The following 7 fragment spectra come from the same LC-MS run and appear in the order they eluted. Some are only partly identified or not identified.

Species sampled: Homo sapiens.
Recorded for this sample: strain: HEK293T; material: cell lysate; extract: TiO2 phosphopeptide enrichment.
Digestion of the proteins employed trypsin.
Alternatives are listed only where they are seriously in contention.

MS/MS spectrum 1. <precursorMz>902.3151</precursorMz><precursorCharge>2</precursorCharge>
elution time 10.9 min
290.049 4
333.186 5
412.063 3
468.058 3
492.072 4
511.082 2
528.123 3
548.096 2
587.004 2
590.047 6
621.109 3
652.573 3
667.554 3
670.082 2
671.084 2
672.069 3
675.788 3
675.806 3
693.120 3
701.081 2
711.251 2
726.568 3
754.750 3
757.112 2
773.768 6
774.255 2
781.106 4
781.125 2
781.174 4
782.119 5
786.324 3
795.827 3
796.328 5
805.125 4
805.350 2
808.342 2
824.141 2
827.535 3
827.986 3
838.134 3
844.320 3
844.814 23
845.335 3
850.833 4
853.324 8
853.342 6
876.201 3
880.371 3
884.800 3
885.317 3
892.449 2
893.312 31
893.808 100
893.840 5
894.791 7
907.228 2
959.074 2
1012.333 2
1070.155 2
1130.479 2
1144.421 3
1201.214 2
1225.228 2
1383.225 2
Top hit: QEPGGS[+79.9663]HGS[+79.9663]ETEDTGR
Chance of being right: 0.30
Competing matches: QEPGGS[+79.9663]HGSET[+79.9663]EDTGR (0.20); QEPGGSHGS[+79.9663]ET[+79.9663]EDTGR (0.10)
Same sequence; the site is what is uncertain.
Ions assigned for the first candidate: {"y3": 333.19, "y14++": 773.77, "prec-H3PO4++": 853.32, "prec-H2O++": 893.31, "prec-NH3++": 893.81}

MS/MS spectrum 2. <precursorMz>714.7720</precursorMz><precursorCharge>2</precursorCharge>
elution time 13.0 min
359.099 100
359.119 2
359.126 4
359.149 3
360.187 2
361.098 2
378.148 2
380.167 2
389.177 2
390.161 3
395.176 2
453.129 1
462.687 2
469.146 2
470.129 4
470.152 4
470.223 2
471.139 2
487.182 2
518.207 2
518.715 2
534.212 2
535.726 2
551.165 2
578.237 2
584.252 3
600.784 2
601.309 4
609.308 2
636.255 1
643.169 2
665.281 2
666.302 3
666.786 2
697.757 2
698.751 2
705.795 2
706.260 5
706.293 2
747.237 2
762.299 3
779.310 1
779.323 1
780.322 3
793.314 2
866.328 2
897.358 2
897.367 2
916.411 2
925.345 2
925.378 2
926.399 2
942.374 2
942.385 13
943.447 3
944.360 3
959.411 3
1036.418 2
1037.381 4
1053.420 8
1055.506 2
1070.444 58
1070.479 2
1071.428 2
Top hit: GGGNHQNNYQPY[+79.9663]
Chance of being right: 0.90
Modified residues: phosphorylation on Y12
Elemental formula: C57H78N19O23P
Calculated monoisotopic mass: 1427.5256 Da
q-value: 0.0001
Ions assigned: {"y2": 359.10, "b7": 665.28, "b8": 779.32, "b8++": 390.16, "b9": 942.39, "b10": 1070.44, "b10++": 535.73, "b11++": 584.25, "y3-H2O": 469.15, "y3-NH3": 470.13, "y5-NH3": 747.24, "b6-NH3": 534.21, "b8-NH3": 762.30, "b9-NH3": 925.35, "b9-H2O++": 462.69, "b10-NH3": 1053.42, "prec-NH3++": 706.26, "internal NHQ": 380.17}

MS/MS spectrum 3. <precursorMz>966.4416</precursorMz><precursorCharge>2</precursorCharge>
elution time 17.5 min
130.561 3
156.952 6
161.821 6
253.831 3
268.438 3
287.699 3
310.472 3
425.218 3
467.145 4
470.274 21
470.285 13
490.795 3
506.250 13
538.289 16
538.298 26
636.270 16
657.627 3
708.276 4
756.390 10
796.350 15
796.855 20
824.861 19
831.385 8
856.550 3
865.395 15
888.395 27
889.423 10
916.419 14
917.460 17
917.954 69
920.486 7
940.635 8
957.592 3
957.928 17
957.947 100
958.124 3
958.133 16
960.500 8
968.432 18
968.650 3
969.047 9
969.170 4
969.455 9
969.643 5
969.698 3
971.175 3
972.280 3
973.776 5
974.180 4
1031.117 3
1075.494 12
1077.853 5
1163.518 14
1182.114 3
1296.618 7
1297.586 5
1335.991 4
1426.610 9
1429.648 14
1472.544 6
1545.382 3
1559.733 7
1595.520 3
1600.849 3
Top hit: SPVGKS[+79.9663]PPSTGSTYGSSQK
Chance of being right: 0.85
Modified residues: phosphorylation on S6
Elemental formula: C78H127N22O33P
Calculated monoisotopic mass: 1930.8674 Da
Ions assigned: {"y5": 506.25, "y13": 1296.62, "y15++": 796.35, "y16++": 824.86, "b6": 636.27, "b11": 1075.49, "b14": 1426.61, "y17-H2O++": 865.40, "b6-H3PO4": 538.30, "b10-H3PO4": 920.49, "b17-H3PO4": 1559.73, "prec-H3PO4++": 917.46, "prec-NH3++": 957.93, "y15++ M+1": 796.86}

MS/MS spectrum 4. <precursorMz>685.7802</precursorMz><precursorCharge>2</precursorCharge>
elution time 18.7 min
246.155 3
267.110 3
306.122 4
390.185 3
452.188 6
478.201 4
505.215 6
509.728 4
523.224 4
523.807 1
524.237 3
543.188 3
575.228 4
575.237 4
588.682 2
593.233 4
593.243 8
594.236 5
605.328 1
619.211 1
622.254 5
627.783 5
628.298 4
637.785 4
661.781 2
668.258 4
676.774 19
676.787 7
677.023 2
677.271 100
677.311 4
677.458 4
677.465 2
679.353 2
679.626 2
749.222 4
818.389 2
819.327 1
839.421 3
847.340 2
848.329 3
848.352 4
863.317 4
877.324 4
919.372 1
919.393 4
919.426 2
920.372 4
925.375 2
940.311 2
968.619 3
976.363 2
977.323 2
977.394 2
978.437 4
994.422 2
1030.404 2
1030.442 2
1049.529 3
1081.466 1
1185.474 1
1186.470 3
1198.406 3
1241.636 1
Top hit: QGHEAY[+79.9663]VEMAR
Chance of being right: 0.90
Modified residues: phosphorylation on Y6
Elemental formula: C54H84N17O21PS
Calculated monoisotopic mass: 1369.5486 Da
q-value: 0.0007
Ions assigned: {"y2": 246.16, "y6": 848.33, "y7": 919.37, "y9": 1185.47, "y9++": 593.24, "b4": 452.19, "b5": 523.22, "y8-H2O": 1030.40, "b3-NH3": 306.12, "b5-H2O": 505.22, "b6-NH3": 749.22, "prec-H2O++": 676.77, "prec-NH3++": 677.27, "internal HE": 267.11}

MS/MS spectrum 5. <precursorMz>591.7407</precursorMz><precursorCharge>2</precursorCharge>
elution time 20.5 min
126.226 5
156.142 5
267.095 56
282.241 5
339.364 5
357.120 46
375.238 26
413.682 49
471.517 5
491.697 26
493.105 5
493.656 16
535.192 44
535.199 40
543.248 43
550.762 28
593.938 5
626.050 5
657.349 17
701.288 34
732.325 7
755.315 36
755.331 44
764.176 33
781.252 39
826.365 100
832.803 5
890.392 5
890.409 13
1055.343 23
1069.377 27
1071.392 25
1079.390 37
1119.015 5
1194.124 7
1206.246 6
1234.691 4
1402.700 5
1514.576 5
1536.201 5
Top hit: LY[+79.9663]AY[+79.9663]HLSR
Chance of being right: 0.95
Modified residues: phosphorylation on Y2 and phosphorylation on Y4
Elemental formula: C48H73N13O18P2
Calculated monoisotopic mass: 1181.4672 Da
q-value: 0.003
Ions assigned: {"y3": 375.24, "y5": 755.33, "y6": 826.37, "y6++": 413.68, "y7": 1069.38, "y7++": 535.20, "b2": 357.12}

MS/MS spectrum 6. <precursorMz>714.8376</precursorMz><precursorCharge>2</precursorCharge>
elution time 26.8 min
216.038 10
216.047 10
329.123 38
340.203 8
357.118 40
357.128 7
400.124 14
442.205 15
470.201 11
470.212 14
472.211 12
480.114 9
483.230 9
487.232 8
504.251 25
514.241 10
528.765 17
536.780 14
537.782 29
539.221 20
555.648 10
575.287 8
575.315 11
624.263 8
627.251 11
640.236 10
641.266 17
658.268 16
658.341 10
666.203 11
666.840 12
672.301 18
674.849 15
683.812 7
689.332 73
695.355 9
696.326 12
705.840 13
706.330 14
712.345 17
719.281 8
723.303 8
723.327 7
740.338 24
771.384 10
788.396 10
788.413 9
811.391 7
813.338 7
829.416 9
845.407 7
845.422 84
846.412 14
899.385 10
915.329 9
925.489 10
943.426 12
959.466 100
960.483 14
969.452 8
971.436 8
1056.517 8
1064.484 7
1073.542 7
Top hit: Y[+79.9663]LINGVNANNTR
Chance of being right: 0.99
Modified residues: phosphorylation on Y1
Elemental formula: C57H94N19O22P
Calculated monoisotopic mass: 1427.6558 Da
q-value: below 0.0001
Ions assigned: {"y4": 504.25, "y5": 575.29, "y6": 689.33, "y7": 788.40, "y8": 845.42, "y9": 959.47, "y10++": 536.78, "b2": 357.12, "b3": 470.20, "b5": 641.27, "b6": 740.34, "y4-NH3": 487.23, "y6-NH3": 672.30, "y7-NH3": 771.38, "b6-NH3": 723.30, "a1": 216.04, "a2": 329.12, "a3": 442.21, "a6": 712.35, "prec-H2O++": 705.84, "prec-NH3++": 706.33}

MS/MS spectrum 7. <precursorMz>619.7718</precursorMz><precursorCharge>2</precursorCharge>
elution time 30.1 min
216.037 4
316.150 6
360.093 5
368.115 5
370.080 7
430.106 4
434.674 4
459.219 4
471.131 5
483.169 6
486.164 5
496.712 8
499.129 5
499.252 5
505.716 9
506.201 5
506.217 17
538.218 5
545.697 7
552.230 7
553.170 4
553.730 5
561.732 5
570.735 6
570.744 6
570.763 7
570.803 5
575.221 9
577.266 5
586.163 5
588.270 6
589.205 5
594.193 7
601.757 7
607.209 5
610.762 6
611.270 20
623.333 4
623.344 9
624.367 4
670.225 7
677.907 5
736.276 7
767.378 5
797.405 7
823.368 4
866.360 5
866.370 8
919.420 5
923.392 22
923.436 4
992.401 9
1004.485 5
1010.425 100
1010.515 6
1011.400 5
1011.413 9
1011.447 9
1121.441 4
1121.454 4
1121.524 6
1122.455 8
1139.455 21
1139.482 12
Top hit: VESGY[+79.9663]FSLEK
Chance of being right: 0.99
Modified residues: phosphorylation on Y5
Elemental formula: C53H80N11O21P
Calculated monoisotopic mass: 1237.5268 Da
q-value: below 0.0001
Ions assigned: {"y5": 623.34, "y6": 866.37, "y7": 923.39, "y8": 1010.43, "y8++": 505.72, "b3": 316.15, "y8-H2O++": 496.71, "y9-H2O": 1121.45, "prec-H2O++": 610.76}